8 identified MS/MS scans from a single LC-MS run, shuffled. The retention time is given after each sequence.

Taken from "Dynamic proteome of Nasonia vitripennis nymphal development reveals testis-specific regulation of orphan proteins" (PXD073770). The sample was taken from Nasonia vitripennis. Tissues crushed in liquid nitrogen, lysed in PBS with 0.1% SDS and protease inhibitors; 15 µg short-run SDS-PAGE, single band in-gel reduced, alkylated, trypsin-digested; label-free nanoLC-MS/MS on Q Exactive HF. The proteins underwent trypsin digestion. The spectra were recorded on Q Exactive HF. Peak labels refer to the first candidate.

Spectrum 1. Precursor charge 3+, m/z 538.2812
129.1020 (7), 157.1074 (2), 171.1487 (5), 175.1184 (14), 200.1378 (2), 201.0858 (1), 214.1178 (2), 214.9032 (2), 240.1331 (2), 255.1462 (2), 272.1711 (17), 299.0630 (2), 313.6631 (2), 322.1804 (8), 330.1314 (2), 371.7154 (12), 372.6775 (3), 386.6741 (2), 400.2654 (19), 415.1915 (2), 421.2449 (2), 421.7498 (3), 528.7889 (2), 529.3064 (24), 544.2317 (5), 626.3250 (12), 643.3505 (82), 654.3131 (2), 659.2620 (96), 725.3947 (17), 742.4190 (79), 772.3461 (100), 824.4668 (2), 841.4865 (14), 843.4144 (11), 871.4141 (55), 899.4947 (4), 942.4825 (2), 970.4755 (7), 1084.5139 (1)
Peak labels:
- 157.1074: y1-H2O
- 175.1184: y1
- 214.1178: internal-VN
- 255.1462: y2-NH3
- 272.1711: y2
- 313.6631: y5-NH3++
- 322.1804: y5++
- 330.1314: b5++
- 371.7154: y6++
- 386.6741: b6++
- 400.2654: y3
- 415.1915: b3
- 421.2449: y7++
- 529.3064: y4
- 544.2317: b4
- 626.3250: y5-NH3
- 643.3505: y5
- 659.2620: b5
- 725.3947: y6-NH3
- 742.4190: y6
- 772.3461: b6
- 824.4668: y7-NH3
- 841.4865: y7
- 843.4144: a7
- 871.4141: b7
- 942.4825: a8
- 970.4755: b8
- 1084.5139: b9
Plausible peptides: {"REEEDIVVNEKPR": 0.99}
tR = 22.1 min

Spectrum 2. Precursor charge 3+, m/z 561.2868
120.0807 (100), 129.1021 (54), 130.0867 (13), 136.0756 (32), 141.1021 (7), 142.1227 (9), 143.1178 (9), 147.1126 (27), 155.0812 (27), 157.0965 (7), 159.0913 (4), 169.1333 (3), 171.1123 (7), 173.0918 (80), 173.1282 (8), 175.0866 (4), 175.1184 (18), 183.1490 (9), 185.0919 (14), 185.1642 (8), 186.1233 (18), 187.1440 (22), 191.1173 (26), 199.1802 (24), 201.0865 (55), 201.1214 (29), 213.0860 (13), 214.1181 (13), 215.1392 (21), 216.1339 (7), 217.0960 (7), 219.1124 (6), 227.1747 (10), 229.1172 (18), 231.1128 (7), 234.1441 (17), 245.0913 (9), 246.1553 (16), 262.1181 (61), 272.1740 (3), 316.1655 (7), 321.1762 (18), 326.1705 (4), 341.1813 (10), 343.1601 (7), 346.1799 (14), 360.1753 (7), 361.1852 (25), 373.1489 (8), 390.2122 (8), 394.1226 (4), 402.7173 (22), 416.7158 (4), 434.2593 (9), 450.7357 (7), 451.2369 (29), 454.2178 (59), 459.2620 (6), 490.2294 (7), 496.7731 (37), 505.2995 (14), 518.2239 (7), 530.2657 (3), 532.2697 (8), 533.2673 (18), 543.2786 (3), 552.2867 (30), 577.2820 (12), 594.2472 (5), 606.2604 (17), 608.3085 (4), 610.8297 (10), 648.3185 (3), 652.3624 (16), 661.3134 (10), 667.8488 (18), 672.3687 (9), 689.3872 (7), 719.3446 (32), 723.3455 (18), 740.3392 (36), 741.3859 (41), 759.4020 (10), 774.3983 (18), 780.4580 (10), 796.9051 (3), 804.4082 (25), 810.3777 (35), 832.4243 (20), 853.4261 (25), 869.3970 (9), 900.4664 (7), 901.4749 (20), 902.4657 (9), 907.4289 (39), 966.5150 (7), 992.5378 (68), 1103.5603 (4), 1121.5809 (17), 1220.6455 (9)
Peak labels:
- 120.0807: imm(F)
- 129.1021: y1-H2O
- 130.0867: y1-NH3
- 147.1126: y1
- 173.0918: a2
- 201.0865: b2
- 216.1339: y2-H2O
- 234.1441: y2
- 321.1762: y3
- 326.1705: internal-VEP
- 341.1813: internal-PDK
- 343.1601: internal-NVE
- 361.1852: internal-FNV
- 434.2593: y4
- 490.2294: internal-EFNV
- 496.7731: y9++
- 505.2995: y5
- 552.2867: y10-H2O++
- 610.8297: y11++
- 652.3624: y6
- 667.8488: y12++
- 672.3687: internal-PDKFAL
- 741.3859: y13++
- 780.4580: y7
- 796.9051: y14-H2O++
- 992.5378: y9
- 1103.5603: y10-H2O
- 1121.5809: y10
- 1220.6455: y11
Plausible peptides: {"AEFNVEPDKFALSSK": 0.99}
tR = 57.5 min

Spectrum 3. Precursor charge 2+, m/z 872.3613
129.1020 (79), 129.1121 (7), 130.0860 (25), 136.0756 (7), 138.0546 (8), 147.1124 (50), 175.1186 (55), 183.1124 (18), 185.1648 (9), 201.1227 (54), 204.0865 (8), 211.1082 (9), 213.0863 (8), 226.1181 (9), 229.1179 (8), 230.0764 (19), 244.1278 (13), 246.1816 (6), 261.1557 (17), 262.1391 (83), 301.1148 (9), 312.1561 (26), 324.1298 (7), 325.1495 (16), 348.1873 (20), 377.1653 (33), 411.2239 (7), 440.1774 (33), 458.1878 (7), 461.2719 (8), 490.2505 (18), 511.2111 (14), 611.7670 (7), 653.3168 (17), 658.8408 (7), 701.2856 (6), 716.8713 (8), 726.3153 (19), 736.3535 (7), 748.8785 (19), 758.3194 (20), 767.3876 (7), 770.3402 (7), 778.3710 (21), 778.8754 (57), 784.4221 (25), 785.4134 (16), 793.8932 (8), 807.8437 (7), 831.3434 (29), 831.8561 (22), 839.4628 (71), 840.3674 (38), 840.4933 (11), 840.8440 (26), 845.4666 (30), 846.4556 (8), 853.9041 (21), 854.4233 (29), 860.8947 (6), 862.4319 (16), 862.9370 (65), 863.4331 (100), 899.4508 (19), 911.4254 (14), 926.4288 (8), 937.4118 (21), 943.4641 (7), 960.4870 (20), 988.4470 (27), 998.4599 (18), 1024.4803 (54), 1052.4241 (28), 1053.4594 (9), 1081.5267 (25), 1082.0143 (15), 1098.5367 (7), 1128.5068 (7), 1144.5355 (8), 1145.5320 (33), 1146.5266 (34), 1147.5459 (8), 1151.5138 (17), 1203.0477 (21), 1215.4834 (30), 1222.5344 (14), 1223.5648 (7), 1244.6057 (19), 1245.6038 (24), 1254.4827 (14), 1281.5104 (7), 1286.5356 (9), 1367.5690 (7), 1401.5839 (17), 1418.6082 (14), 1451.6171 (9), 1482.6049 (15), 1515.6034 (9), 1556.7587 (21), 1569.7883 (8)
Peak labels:
- 129.1020: y1-H2O
- 130.0860: y1-NH3
- 136.0756: imm(Y)
- 147.1124: y1
- 201.1227: a2
- 211.1082: b2-H2O
- 229.1179: b2
- 244.1278: y2-H2O
- 262.1391: y2
- 301.1148: internal-NDA
- 325.1495: b3-H2O
- 377.1653: y3
- 440.1774: b4-H2O
- 458.1878: b4
- 490.2505: y4
- 511.2111: b5-H2O
- 653.3168: y5
- 701.2856: y11++
- 736.3535: y6-CH4SO
- 758.3194: y12++
- 807.8437: y13++
- 840.3674: p-CH4SO++
- 937.4118: y7
- 1052.4241: y8
- 1215.4834: y9
- 1222.5344: y10-CH4SO
- 1254.4827: b10
- 1286.5356: y10
- 1367.5690: b11
- 1401.5839: y11
- 1482.6049: b12
- 1515.6034: y12
Plausible peptides: {"EVNDAYDHM[Oxidation]YIDDK": 0.99}
tR = 33.4 min

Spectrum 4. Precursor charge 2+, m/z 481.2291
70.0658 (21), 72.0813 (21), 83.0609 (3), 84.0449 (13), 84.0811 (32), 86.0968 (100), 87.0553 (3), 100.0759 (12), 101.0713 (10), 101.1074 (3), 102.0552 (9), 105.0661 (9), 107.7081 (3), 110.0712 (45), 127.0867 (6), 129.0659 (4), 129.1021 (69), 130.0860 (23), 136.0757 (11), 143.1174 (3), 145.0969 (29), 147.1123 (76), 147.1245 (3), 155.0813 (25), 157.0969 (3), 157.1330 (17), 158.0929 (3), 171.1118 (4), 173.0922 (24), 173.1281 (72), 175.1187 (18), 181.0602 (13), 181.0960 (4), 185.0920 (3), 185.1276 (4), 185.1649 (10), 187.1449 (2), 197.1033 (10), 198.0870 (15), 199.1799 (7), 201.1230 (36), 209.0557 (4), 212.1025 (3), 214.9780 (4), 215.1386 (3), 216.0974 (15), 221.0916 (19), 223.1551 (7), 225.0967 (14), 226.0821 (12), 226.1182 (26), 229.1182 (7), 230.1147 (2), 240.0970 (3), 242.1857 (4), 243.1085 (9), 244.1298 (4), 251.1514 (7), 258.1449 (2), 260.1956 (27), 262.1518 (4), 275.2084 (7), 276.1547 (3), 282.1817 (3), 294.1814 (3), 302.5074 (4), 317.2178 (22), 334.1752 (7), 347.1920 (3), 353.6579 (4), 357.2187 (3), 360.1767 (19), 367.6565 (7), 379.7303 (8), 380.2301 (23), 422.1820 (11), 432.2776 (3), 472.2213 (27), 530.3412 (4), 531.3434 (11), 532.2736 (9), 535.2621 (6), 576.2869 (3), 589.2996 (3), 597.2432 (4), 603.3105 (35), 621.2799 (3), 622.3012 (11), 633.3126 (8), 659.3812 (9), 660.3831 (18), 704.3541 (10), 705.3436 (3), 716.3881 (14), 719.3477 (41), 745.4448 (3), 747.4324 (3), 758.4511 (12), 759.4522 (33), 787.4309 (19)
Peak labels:
- 70.0658: imm(P)
- 84.0449: imm(Q-NH3)
- 86.0968: imm(L/I)
- 87.0553: imm(N)
- 101.0713: a1
- 158.0929: y1-NH3
- 175.1187: y1
- 225.0967: b2-H2O
- 226.0821: b2-NH3
- 243.1085: b2
- 262.1518: y2
- 360.1767: y6++
- 422.1820: y3
- 472.2213: p-H2O++
- 535.2621: y4
- 622.3012: y5
- 719.3477: y6
Plausible peptides: {"QNPSLC[Carbamidomethyl]SR": 0.99}
Likely interfering peptide: ATAIANAAEK/2 at m/z 480.26, with y1 147.1123, b2 173.0922, b3 244.1298, y2 276.1547, y3 347.1920, y5 532.2736, y6 603.3105, y7 716.3881, y8 787.4309
tR = 16.9 min

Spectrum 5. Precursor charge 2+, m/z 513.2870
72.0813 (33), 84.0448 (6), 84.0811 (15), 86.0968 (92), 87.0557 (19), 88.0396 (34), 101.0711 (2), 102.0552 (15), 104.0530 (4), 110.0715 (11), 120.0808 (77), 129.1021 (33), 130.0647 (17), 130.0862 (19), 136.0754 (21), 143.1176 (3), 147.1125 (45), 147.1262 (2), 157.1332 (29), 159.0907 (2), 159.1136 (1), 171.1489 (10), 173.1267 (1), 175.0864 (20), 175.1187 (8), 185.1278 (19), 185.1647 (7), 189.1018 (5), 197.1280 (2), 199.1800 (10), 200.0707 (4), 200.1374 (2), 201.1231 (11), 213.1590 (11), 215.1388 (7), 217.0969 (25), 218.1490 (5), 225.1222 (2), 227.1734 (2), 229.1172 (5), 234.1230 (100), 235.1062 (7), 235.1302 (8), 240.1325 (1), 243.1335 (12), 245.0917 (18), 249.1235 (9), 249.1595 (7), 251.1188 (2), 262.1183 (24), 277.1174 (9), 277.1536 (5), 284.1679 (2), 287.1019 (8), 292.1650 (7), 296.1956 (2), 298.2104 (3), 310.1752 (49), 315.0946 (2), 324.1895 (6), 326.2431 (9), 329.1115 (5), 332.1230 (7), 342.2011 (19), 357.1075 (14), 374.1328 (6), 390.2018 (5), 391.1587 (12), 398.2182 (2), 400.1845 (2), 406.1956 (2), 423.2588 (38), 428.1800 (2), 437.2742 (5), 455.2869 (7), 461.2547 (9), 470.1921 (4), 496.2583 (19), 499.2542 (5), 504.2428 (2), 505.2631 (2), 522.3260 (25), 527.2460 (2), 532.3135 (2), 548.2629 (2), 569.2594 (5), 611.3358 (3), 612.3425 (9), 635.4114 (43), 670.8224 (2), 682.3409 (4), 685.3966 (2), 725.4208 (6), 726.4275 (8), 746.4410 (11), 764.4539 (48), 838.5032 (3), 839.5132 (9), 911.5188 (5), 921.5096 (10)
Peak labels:
- 72.0813: imm(V)
- 84.0448: imm(E-H2O)
- 84.0811: imm(K-NH3)
- 86.0968: imm(L/I)
- 87.0557: a1
- 102.0552: imm(E)
- 120.0808: imm(F)
- 129.1021: y1-H2O
- 130.0862: y1-NH3
- 136.0754: imm(Y)
- 147.1125: y1
- 185.1647: internal-LV-CO
- 213.1590: internal-LV
- 215.1388: internal-EL-CO
- 225.1222: internal-EL-H2O
- 234.1230: a2
- 243.1335: internal-EL
- 245.0917: b2-NH3
- 249.1235: internal-FE-CO
- 249.1595: internal-LY-CO
- 262.1183: b2
- 277.1174: internal-FE
- 277.1536: internal-LY
- 292.1650: y2-H2O
- 310.1752: y2
- 324.1895: internal-ELV-H2O
- 326.2431: internal-LVL
- 342.2011: internal-ELV
- 374.1328: b3-NH3
- 390.2018: internal-FEL
- 391.1587: b3
- 423.2588: y3
- 455.2869: internal-ELVL
- 504.2428: b4
- 522.3260: y4
- 635.4114: y5
- 746.4410: y6-H2O
- 764.4539: y6
- 911.5188: y7
Plausible peptides: {"NFELVLYK": 0.99}
tR = 69.7 min

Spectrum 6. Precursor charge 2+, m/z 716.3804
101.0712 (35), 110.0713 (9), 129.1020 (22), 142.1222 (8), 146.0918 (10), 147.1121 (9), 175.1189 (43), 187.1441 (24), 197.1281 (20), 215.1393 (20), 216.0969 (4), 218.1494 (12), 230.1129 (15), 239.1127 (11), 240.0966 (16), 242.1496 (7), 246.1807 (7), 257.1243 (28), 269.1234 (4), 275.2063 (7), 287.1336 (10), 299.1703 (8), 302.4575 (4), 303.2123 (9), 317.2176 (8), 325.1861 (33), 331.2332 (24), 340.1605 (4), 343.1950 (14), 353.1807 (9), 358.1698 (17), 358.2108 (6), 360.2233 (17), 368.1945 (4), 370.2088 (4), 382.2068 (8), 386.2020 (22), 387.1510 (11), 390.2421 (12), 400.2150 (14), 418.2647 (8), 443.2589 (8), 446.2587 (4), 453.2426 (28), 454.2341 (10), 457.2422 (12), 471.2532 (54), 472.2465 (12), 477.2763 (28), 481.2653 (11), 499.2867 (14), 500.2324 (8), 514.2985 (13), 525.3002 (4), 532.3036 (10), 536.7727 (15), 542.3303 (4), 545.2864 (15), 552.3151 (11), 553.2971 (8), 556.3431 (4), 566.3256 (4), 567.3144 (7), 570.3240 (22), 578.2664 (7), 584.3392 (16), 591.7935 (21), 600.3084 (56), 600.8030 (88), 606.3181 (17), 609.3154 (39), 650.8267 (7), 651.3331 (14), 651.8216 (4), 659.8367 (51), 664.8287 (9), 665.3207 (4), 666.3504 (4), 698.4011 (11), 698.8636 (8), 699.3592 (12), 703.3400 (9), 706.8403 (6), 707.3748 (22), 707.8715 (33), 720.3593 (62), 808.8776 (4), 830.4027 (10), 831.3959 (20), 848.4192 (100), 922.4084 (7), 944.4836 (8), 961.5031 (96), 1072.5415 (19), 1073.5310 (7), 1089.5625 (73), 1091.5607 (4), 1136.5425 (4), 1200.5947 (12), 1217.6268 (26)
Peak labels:
- 101.0712: imm(Q)
- 175.1189: y1
- 187.1441: a2
- 197.1281: b2-H2O
- 215.1393: b2
- 230.1129: internal-TQ
- 242.1496: internal-QL
- 257.1243: internal-QQ
- 303.2123: y2
- 325.1861: b3-H2O
- 340.1605: internal-TQQ-H2O
- 343.1950: b3
- 358.1698: internal-TQQ
- 370.2088: internal-QQL
- 390.2421: y3
- 443.2589: a4
- 453.2426: b4-H2O
- 454.2341: b4-NH3
- 471.2532: b4
- 472.2465: y8-H2O++
- 477.2763: y4
- 536.7727: y9-NH3++
- 545.2864: y9++
- 556.3431: a5
- 566.3256: b5-H2O
- 567.3144: b5-NH3
- 584.3392: b5
- 600.3084: y10-H2O++
- 600.8030: y10-NH3++
- 606.3181: y5
- 609.3154: y10++
- 650.8267: y11-H2O++
- 651.3331: y11-NH3++
- 659.8367: y11++
- 703.3400: y6-NH3
- 707.3748: p-H2O++
- 707.8715: p-NH3++
- 720.3593: y6
- 830.4027: y7-H2O
- 831.3959: y7-NH3
- 848.4192: y7
- 944.4836: y8-NH3
- 961.5031: y8
- 1072.5415: y9-NH3
- 1089.5625: y9
- 1200.5947: y10-NH3
- 1217.6268: y10
Plausible peptides: {"LTQQLQNESSKR": 0.99}
tR = 15.1 min

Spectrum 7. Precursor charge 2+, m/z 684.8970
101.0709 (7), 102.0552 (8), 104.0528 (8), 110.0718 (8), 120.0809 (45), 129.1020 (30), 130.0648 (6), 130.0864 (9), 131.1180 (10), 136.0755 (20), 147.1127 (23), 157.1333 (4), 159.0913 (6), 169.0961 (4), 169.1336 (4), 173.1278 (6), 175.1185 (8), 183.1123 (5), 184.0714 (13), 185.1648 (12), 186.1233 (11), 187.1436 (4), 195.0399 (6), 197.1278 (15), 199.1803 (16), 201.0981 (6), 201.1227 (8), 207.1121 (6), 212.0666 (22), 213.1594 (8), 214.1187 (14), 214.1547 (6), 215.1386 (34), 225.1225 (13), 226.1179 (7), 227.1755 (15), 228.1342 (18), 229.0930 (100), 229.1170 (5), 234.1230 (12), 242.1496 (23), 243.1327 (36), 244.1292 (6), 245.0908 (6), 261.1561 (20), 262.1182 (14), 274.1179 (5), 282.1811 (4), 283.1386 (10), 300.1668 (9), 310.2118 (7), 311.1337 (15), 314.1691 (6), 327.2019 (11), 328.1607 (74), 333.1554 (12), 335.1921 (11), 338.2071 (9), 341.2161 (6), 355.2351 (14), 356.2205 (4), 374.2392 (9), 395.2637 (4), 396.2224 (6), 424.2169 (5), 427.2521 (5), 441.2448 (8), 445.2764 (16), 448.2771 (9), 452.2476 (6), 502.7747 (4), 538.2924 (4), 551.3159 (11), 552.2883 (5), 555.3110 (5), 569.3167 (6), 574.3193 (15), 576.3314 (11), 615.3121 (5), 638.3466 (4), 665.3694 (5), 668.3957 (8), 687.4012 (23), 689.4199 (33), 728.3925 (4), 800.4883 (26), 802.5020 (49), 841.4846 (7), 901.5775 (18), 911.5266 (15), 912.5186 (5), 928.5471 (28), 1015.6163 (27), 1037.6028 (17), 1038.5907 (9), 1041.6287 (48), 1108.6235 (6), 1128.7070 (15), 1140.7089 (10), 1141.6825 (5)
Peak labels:
- 101.0709: imm(Q)
- 102.0552: imm(E)
- 129.1020: y1-H2O
- 130.0864: y1-NH3
- 147.1127: y1
- 201.0981: a2
- 212.0666: b2-NH3
- 229.0930: b2
- 244.1292: y2-NH3
- 261.1561: y2
- 300.1668: a3
- 311.1337: b3-NH3
- 314.1691: internal-LEA
- 327.2019: internal-NVL
- 328.1607: b3
- 338.2071: internal-ILE-H2O
- 341.2161: internal-VLQ
- 355.2351: internal-LQI
- 356.2205: internal-ILE
- 374.2392: y3
- 424.2169: b4-NH3
- 427.2521: internal-ILEA
- 441.2448: b4
- 445.2764: y4
- 574.3193: y5
- 687.4012: y6
- 800.4883: y7
- 911.5266: y8-NH3
- 928.5471: y8
- 1041.6287: y9
Plausible peptides: {"NNVLQILEALNK": 0.99}
tR = 85.0 min

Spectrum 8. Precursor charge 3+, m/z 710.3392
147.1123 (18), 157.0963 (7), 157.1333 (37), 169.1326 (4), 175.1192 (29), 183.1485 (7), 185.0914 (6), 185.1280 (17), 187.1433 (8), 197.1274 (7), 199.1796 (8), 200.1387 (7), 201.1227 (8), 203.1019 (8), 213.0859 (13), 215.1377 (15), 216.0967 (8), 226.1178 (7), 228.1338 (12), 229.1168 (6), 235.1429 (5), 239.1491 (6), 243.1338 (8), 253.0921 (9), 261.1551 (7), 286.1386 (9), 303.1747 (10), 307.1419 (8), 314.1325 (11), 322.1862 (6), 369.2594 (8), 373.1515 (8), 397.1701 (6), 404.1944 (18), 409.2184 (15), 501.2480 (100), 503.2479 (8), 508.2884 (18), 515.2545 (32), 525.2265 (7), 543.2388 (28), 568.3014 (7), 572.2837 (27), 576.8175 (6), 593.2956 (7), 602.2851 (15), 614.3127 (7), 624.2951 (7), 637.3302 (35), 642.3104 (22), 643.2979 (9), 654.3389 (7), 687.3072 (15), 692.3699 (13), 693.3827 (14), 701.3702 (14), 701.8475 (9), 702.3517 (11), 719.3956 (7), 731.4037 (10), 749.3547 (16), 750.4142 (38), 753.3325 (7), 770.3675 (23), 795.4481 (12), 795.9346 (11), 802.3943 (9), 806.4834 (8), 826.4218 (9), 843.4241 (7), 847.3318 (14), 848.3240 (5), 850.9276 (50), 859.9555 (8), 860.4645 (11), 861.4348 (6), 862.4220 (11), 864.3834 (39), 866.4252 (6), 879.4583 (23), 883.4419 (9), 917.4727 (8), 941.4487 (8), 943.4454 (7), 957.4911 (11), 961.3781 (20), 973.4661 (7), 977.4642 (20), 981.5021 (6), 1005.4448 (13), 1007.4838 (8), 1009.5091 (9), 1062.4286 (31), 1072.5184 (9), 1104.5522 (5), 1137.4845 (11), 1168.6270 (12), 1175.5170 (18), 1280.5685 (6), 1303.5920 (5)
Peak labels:
- 147.1123: y1
- 157.1333: a2
- 185.1280: b2
- 307.1419: y2
- 314.1325: internal-PDT
- 404.1944: y3
- 501.2480: y4
- 543.2388: internal-PDTTQ
- 572.2837: y5
- 642.3104: internal-PDTTQV
- 687.3072: y6
- 826.4218: b8
- 847.3318: y7
- 961.3781: y8
- 1062.4286: y9
- 1168.6270: b11
- 1175.5170: y10
- 1303.5920: y11
Plausible peptides: {"ALPDTTQVQITNC[Carbamidomethyl]DAPPC[Carbamidomethyl]K": 0.99}
tR = 51.1 min